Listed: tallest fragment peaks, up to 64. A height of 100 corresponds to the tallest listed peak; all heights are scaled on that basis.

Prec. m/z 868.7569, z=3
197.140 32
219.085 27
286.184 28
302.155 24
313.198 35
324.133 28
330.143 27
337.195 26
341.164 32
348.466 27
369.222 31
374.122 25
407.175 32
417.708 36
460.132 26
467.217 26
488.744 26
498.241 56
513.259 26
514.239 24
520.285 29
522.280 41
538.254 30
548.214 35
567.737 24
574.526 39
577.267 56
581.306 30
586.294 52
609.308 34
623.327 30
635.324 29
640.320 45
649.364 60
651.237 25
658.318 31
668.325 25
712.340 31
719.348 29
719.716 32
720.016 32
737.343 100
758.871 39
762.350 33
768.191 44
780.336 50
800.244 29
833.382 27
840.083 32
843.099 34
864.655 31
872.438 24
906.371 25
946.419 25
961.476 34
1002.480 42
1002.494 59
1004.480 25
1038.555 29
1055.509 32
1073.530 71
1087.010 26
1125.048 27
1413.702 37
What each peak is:
- 833.382: y10
- 737.343: b7
- 1002.494: b10
- 1073.530: b11
- 1413.702: b15
- 668.325: y9-18
- 719.348: b7-18
- 1055.509: b11-18
Proposed peptides: {"DPQPIGEPPAAPSGVGSLTM[+15.9949]ASGGGAPVA": "60%", "other": "40%"}
Precursor neutral mass: 2603.249 Da

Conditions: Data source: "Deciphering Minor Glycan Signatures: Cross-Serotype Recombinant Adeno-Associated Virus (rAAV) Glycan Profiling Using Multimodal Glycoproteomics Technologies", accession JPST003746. Peptides were generated by digestion with Asp-N. Acquired on timsTOF fleX MALDI-2.